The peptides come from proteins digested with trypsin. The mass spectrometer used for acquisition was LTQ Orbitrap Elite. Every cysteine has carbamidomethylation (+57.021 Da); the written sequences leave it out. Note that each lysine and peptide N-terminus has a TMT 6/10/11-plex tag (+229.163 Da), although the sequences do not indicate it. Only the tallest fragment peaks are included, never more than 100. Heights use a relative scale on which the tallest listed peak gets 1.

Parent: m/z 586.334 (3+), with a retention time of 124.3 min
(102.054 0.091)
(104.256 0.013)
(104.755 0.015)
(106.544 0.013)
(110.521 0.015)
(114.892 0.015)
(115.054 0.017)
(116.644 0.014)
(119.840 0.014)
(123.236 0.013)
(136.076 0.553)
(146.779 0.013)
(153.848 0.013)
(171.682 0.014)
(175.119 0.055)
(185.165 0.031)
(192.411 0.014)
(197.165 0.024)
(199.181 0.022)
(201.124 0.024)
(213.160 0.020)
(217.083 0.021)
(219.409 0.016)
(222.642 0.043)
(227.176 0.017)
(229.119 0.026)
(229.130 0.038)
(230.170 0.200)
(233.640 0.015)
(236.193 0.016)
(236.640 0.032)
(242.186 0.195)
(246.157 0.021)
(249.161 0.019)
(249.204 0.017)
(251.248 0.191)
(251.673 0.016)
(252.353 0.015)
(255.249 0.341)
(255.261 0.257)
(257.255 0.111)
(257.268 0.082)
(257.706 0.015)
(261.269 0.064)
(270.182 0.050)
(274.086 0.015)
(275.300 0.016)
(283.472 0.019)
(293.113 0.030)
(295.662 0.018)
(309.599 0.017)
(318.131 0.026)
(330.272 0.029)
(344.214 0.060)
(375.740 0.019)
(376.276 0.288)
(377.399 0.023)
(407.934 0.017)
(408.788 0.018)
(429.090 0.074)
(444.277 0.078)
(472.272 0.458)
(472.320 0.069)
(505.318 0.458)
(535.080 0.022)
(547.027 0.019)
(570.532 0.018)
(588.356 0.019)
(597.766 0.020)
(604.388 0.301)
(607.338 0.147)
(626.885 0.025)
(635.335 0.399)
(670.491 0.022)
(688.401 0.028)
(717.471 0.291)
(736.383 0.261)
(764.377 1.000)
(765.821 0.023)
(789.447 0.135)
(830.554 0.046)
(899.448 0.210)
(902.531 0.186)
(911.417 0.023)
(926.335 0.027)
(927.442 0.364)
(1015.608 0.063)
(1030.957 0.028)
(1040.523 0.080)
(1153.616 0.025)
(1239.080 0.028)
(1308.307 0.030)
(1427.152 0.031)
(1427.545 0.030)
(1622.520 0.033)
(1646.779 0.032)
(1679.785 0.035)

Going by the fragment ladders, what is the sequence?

The precursor has m/z 586.334 and charge 3+, which gives a neutral mass of 1755.980 Da.

Series: y; read from: C-terminus; start: water plus a proton (19.018):
y1 376.276: +357.258 = K(+229.16)
y2 505.318: +129.042 = E
y3 604.388: +99.070 = V
y4 717.471: +113.083 = L/I
y5 830.554: +113.083 = L/I
Whole peptide (MH+) minus the last y ion: 926.43 = a gap, left open

The b ladder begins at 1.007 (a proton) and is read from the N-terminus:
b 344.214: +343.207 = possibly N, or G + G, after taking off the terminal +229.16
b 472.272: +128.058 = Q
b 635.335: +163.063 = Y
b 764.377: +129.042 = E
b 927.442: +163.065 = Y
b 1040.523: +113.081 = L/I
b 1153.616: +113.093 = L/I
What is left from the last b ion to MH+ less water: 585.36 = a gap, left open

Putting the steps together: [343.207 Da]QYEYLLVEK. This is not a full sequence. I and L are not distinguished.

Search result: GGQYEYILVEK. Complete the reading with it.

The gap of 343.207 is [+229.1629]-GG, calculated 343.206.
Whole peptide: calculated 1755.981 Da, measured 1755.980.

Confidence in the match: 99%
Explained peaks: 102.05: immonium E | 136.08: immonium Y | 185.17: int LV-CO | 199.18: int IL-CO | 201.12: int VE-CO | 213.16: int LV | 227.18: int IL | 229.12: int VE | 230.17: intact tag | 293.11: int YE | 344.21: b(2) | 376.28: y(1) | 444.28: a(3) | 472.27: b(3) | 505.32: y(2) | 604.39: y(3) | 607.34: a(4) | 635.34: b(4) | 717.47: y(4) | 736.38: a(5) | 764.38: b(5) | 830.55: y(5) | 899.45: a(6) | 927.44: b(6) | 1040.52: b(7) | 1153.62: b(8)